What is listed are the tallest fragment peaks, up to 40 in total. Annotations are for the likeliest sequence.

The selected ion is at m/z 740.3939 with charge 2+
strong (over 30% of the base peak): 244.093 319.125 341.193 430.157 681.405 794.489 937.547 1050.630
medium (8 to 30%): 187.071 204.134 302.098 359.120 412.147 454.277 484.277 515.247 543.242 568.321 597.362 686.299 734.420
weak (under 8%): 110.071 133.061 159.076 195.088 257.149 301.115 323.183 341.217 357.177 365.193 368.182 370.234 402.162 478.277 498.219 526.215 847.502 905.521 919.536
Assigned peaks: 204.13: y2 +GK; 341.19: y3 +H; 454.28: y4 +I; 568.32: y5 +N; 681.41: y6 +I; 794.49: y7 +I; 937.55: y8 +E[+14.0157]; 1050.63: y9 +I; 187.07: b2 +AD; 302.10: b3 +D; 430.16: b4 +Q; 543.24: b5 +I; 686.30: b6 +E[+14.0157]; 323.18: y3-H2O; 919.54: y8-H2O; 412.15: b4-H2O; 526.22: b5-NH3; 159.08: a2; 402.16: a4; 515.25: a5; 195.09: internal HG; 244.09: internal DQ; 257.15: internal IE[+14.0157]; 341.22: internal IIN; 357.18: internal DQI; 359.12: internal DDQ; 365.19: internal NIH; 370.23: internal IE[+14.0157]I; 478.28: internal INIH; 484.28: internal E[+14.0157]IIN; 110.07: immonium H
Rank 1: ADDQIE[+14.0157]IINIHGK
Chance of being right: 90%
PTMs: methylation on E6; Calculated monoisotopic mass: 1478.7729 Da; Share of listed intensity explained: 86%; Backbone bonds with an ion: 10 of 12; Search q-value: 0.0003; Measured neutral mass: 1478.773 Da; Order taken from the database: A1-D2, G12-K13

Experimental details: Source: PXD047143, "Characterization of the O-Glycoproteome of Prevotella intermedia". Material from Prevotella intermedia ATCC 25611 = DSM 20706 was analysed. The sample: strain: ATCC 25611. The peptides result from digestion with trypsin. The peptide ions were fragmented by HCD; the mass spectrometer was Orbitrap Fusion Lumos.